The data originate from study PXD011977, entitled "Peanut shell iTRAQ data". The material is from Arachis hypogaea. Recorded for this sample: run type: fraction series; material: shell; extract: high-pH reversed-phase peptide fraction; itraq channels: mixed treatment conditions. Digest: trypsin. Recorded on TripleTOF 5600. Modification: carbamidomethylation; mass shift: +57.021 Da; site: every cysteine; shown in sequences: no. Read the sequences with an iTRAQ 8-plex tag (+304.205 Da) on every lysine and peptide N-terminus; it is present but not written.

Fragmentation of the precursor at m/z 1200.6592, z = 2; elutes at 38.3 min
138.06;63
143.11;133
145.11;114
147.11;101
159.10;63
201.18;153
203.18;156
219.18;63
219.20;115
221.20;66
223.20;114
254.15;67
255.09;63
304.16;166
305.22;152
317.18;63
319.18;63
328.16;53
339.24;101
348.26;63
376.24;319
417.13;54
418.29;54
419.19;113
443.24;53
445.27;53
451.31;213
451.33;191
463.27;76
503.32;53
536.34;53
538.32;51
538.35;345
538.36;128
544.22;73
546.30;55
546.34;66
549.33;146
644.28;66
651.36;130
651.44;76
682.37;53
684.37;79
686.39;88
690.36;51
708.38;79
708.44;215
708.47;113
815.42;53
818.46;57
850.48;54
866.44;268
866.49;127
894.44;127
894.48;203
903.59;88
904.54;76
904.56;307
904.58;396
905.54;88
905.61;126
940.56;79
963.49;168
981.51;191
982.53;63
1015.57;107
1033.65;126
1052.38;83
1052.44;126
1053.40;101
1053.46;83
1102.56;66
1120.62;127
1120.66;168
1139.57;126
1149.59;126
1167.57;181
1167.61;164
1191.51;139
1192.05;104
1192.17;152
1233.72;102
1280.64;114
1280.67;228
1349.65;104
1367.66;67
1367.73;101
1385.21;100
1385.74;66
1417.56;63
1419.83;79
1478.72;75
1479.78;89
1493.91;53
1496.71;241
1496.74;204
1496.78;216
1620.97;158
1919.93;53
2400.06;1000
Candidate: ASTSGWSWISEPVGISK (0.99)
Modified residues: only the fixed ones
Calculated monoisotopic mass: 2399.2946 Da
Explained intensity: 28%
Bonds covered: 13 of 16
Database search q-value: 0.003
Ion assignments: [(904.58, "y6+"), (538.35, "y2+"), (376.24, "b1+"), (451.31, "y1+"), (1496.74, "b11+"), (894.48, "b6+"), (981.51, "b7+"), (1167.57, "b8+"), (1120.66, "y8+"), (963.49, "b7-H2O+"), (651.36, "b4+"), (1280.64, "b9+"), (708.47, "y4+"), (1233.72, "y9+"), (708.38, "b5+"), (1419.83, "y10+"), (463.27, "b2+"), (651.44, "y3+"), (1478.72, "b11-H2O+"), (254.15, "int(PVG)"), (348.26, "a1+"), (445.27, "b2-H2O+"), (536.34, "a3+")]